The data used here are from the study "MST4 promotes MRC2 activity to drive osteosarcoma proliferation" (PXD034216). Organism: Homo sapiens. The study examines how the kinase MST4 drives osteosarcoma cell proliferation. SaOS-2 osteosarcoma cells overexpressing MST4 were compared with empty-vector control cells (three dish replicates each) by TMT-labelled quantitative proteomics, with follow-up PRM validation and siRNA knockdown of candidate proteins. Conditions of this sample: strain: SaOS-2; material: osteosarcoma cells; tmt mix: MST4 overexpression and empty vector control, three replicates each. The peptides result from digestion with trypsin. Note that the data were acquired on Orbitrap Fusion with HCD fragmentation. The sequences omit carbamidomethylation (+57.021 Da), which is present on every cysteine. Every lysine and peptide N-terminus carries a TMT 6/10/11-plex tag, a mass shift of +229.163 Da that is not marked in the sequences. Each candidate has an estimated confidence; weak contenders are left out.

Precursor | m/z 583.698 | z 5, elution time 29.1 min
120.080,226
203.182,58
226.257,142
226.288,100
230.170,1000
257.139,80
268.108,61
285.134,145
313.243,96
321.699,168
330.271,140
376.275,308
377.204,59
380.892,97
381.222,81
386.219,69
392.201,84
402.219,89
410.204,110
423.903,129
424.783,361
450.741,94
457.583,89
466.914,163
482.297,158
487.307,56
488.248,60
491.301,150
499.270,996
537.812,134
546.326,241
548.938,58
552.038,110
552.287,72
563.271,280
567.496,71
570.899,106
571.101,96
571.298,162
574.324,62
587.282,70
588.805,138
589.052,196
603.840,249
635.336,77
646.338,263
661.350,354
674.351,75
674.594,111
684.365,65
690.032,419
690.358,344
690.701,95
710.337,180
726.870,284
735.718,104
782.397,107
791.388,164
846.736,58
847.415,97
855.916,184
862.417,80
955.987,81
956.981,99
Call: M[Oxidation]ADFHKEEMDDQDKDK (99%)
PTMs: oxidation on M1 | Chemical formula: C113[13C]16H204N26[15N]4O41S2 | Explained intensity: 62% | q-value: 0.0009 | Taxon: Homo sapiens | Observed mass: 2913.454 Da
Assignments: 230.170 = tag ion, 499.270 = b3-CH4SO, 690.032 = y11^3, 424.783 = y3^2, 661.350 = y7^2, 376.275 = y1, 726.870 = y8^2, 563.271 = b3, 646.338 = b4-CH4SO, 603.840 = y6^2, 546.326 = y5^2, 120.080 = immonium F, 855.916 = y10^2, 710.337 = b4, 791.388 = y9^2, 571.298 = parent-CH4SO^5 iso2, 482.297 = y4^2, 491.301 = y2, 537.812 = y5-NH3^2, 570.899 = parent-CH4SO^5, 735.718 = y12^3, 571.101 = parent-CH4SO^5 iso1, 402.219 = b6^3, 488.248 = b8^3, 377.204 = b1